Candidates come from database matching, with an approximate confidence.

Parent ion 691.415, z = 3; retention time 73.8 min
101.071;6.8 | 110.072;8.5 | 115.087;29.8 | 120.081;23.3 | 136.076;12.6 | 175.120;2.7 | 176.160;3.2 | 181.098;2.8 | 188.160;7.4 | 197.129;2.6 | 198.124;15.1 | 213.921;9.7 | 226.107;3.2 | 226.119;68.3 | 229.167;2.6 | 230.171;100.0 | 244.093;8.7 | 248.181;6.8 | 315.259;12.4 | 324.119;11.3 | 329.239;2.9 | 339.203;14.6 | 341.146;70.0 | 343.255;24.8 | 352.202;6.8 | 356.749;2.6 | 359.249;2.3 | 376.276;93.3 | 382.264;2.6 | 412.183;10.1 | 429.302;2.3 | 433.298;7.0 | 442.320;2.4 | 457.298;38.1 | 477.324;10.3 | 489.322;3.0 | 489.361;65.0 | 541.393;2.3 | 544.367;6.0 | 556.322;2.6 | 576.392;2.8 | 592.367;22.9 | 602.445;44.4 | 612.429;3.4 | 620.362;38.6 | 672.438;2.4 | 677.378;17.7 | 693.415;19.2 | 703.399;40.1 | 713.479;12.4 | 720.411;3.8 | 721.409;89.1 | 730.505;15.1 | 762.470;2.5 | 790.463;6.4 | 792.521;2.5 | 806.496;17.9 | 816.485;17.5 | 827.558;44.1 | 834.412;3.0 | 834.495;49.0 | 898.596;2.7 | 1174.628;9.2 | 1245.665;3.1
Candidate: [+229.1629]-LNYTLPQDAPQLLK[+229.1629]
P(correct): 99%
Molecular formula: C90[13C]8H160N20[15N]2O26 | Intensity explained: 82% | Bond coverage: 11 of 13 | From protein: Nebulin-related-anchoring protein (Nrap, Q80XB4) | Protein positions: 518-531 | Stretches of unproven order: P6-D8
What each peak is: 376.276: y(1), 489.361: y(2), 602.445: y(3), 730.505: y(4), 827.558: y(5), 898.596: y(6), 343.255: b(1), 457.298: b(2), 620.362: b(3), 721.409: b(4), 834.495: b(5), 1174.628: b(8), 1245.665: b(9), 359.249: y(1)-NH3, 713.479: y(4)-NH3, 703.399: b(4)-H2O, 816.485: b(5)-H2O, 315.259: a(1), 429.302: a(2), 592.367: a(3), 693.415: a(4), 806.496: a(5), 198.124: PQ-CO internal, 226.119: PQ internal, 244.093: QD internal, 339.203: LPQ internal, 341.146: PQD internal, 412.183: PQDA internal, 101.071: imm Q, 136.076: imm Y, 230.171: tag ion

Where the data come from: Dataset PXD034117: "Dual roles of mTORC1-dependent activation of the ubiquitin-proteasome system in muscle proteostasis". The sample comes from Mus musculus. Sample details: material: skeletal muscle. Digestion protease: trypsin. Instrument: Q Exactive HF.